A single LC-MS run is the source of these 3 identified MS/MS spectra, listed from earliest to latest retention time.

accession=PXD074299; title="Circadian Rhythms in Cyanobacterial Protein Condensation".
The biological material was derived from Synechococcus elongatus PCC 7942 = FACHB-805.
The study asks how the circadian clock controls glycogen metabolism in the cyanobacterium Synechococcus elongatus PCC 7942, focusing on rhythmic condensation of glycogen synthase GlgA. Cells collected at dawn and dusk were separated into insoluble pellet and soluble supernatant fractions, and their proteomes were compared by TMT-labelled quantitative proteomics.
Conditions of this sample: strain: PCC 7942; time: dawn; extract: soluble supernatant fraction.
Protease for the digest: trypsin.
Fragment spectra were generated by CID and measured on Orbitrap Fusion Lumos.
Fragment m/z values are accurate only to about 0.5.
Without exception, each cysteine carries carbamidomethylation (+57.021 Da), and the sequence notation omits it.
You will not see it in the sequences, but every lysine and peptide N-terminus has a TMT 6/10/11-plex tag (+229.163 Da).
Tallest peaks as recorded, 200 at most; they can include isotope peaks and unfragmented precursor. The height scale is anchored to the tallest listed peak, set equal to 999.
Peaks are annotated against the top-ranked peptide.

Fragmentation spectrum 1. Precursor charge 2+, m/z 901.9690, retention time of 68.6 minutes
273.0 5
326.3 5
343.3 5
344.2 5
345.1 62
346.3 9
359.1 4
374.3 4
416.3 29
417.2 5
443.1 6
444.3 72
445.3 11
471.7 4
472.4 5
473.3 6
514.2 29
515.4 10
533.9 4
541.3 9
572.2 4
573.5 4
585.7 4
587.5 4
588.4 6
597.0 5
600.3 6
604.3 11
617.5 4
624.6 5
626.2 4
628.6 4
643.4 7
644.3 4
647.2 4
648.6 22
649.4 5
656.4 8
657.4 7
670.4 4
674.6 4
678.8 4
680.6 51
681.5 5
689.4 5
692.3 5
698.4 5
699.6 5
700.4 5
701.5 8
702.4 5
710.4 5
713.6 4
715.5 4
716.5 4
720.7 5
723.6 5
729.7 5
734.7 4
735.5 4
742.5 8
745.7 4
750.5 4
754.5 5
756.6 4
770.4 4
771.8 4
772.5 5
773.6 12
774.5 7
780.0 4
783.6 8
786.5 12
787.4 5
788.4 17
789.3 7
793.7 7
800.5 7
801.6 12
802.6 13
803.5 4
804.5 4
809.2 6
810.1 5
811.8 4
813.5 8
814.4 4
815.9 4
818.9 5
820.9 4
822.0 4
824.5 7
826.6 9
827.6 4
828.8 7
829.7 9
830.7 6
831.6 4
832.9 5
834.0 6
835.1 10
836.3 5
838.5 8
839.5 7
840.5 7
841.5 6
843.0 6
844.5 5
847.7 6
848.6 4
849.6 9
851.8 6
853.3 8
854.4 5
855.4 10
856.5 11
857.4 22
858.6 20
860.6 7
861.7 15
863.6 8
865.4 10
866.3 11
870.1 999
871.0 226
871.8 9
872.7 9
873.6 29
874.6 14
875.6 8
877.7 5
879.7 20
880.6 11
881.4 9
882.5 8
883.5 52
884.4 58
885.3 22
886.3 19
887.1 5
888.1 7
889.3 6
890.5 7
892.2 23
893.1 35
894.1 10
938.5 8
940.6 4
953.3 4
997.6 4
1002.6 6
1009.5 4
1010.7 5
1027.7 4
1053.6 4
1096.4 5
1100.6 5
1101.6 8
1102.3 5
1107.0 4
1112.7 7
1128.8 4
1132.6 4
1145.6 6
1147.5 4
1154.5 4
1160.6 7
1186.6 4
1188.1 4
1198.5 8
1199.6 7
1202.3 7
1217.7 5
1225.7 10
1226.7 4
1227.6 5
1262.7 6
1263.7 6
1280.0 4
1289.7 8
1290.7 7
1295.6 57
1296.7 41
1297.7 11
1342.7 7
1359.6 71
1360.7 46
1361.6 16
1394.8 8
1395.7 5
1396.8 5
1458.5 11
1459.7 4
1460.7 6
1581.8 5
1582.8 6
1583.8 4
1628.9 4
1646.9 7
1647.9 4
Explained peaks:
* 514.2 = y(5)+
* 1359.6 = y(12)+
* 680.6 = y(12)++
* 345.1 = b(1)+ +D
* 444.3 = b(2)+ +V
* 416.3 = a(2)+
* 893.1 = p-H2O++
* 445.3 = b(2)+ 13C
* 515.4 = y(5)+ 13C
* 1360.7 = y(12)+ 13C
Call: DVPPYM[+15.9949]LVEGNPAR
Est. probability: 90%
Runners-up: nothing close
Mods: oxidation on M6; Precursor error: -0.1 ppm; Share of listed intensity explained: 13%; Bonds covered: 3 of 13; Neutral mass: 1801.923 Da

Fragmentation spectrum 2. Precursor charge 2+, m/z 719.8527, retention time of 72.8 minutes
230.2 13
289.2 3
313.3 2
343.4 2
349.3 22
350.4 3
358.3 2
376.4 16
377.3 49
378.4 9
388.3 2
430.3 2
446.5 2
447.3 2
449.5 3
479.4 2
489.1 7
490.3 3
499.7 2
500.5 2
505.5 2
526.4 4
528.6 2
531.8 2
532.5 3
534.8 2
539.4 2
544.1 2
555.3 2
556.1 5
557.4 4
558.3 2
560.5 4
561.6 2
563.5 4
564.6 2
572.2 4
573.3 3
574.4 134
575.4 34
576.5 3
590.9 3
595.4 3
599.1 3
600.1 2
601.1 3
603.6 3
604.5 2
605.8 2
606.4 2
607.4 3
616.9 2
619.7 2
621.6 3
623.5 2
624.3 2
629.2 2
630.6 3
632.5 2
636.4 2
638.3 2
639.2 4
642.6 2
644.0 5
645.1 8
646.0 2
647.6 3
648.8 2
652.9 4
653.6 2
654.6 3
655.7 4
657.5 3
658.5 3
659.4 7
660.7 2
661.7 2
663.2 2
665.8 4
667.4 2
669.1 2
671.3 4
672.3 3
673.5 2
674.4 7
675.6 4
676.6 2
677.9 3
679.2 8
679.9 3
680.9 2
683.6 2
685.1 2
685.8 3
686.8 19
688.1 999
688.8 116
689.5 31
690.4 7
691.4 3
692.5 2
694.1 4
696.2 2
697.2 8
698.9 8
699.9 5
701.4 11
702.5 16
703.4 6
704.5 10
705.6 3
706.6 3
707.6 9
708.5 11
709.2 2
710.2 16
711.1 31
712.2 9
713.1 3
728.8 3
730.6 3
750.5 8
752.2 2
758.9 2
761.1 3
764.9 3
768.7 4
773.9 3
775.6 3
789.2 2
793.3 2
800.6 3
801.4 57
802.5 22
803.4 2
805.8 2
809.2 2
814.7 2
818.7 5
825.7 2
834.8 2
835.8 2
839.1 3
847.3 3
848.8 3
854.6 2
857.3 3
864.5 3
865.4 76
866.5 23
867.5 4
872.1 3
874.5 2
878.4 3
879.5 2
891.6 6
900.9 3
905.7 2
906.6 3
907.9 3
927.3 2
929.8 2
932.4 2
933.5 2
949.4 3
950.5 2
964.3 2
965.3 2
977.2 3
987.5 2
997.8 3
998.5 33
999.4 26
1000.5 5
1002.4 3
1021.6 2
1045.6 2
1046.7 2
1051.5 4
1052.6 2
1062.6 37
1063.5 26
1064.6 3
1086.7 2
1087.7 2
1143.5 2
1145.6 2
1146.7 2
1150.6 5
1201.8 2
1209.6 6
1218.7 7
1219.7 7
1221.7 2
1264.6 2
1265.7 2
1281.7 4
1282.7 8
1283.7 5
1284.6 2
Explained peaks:
* 574.4 = y(5)+
* 689.5 = y(6)+ +D
* 1062.6 = y(9)+ +PM[+15.9949]E
* 377.3 = b(1)+ +F
* 865.4 = b(5)+
* 801.4 = y(7)-NH3+
* 349.3 = a(1)+
* 711.1 = p-H2O++
* 378.4 = b(1)+ 13C
* 575.4 = y(5)+ 13C
* 690.4 = y(6)+ 13C
* 802.5 = y(7)-NH3+ 13C
* 866.5 = b(5)+ 13C
* 1063.5 = y(9)+ 13C
Call: FPM[+15.9949]EDWVGGR
Est. probability: 90%
Runners-up: nothing close
Mods: oxidation on M3; Precursor error: -0.4 ppm; Share of listed intensity explained: 23%; Bonds covered: 3 of 9; Organism: Synechococcus elongatus; Neutral mass: 1437.691 Da

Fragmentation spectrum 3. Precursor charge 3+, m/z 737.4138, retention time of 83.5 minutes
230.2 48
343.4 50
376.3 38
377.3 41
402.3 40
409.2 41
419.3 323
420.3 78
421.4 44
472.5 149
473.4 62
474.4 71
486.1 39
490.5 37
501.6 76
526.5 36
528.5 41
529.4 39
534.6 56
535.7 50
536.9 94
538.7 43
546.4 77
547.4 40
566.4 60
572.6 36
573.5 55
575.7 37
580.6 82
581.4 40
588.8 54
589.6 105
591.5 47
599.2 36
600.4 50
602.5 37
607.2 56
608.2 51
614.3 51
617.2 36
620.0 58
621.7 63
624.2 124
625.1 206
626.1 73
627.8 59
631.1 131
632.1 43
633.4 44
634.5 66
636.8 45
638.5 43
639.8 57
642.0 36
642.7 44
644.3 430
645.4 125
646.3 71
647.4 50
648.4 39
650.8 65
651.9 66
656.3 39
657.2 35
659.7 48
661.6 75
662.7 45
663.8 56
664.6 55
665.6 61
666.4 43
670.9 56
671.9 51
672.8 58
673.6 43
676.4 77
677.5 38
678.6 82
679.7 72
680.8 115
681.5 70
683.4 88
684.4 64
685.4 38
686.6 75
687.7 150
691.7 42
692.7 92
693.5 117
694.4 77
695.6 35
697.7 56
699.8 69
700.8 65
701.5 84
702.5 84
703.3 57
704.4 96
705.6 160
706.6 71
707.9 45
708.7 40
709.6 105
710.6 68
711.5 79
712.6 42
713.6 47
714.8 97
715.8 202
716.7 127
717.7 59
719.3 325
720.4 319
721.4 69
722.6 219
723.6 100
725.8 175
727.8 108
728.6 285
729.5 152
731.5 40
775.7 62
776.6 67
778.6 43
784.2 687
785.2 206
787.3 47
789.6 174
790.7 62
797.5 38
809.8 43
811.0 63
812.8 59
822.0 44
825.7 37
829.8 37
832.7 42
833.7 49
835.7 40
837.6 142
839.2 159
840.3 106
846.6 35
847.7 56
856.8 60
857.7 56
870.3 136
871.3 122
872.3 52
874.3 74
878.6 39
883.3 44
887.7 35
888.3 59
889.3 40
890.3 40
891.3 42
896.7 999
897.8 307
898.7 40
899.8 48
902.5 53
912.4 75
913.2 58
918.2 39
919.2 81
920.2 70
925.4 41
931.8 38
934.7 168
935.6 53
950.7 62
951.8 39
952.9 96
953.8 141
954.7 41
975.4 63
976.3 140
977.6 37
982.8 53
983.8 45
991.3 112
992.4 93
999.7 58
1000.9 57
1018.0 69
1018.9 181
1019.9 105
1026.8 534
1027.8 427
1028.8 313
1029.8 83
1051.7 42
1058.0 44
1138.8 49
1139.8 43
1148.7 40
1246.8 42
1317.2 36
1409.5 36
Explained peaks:
* 419.3 = y(3)+ +LMR
* 633.4 = y(5)+ +VD
* 837.6 = y(7)+ +GF
* 950.7 = y(8)+ +L
* 1051.7 = y(9)+ +T
* 784.2 = y(12)++ +KAS
* 870.3 = y(14)++ +GD
* 934.7 = y(15)++ +E
* 343.4 = b(1)+ +L
* 472.5 = b(2)+ +E
* 644.3 = b(4)+ +GD
* 536.9 = b(6)++ +KA
* 631.1 = b(8)++ +ST
* 687.7 = b(9)++ +L
* 715.8 = b(10)++ +G
* 789.6 = b(11)++ +F
* 839.2 = b(12)++ +V
* 896.7 = b(13)++ +D
* 952.9 = b(14)++ +L
* 1018.9 = b(15)++ +M
* 678.6 = b(9)-H2O++
* 580.6 = b(7)++ or y(14)+++
* 420.3 = y(3)+ 13C
* 473.4 = b(2)+ 13C
* 645.4 = b(4)+ 13C
* 951.8 = y(8)+ 13C
Call: LEGDKASTLGFVDLMR
Est. probability: 99%
Runners-up: nothing close
Mods: only the fixed ones; Precursor error: +0.6 ppm; Share of listed intensity explained: 27%; Bonds covered: 13 of 15; Organism: Synechococcus elongatus; Neutral mass: 2209.220 Da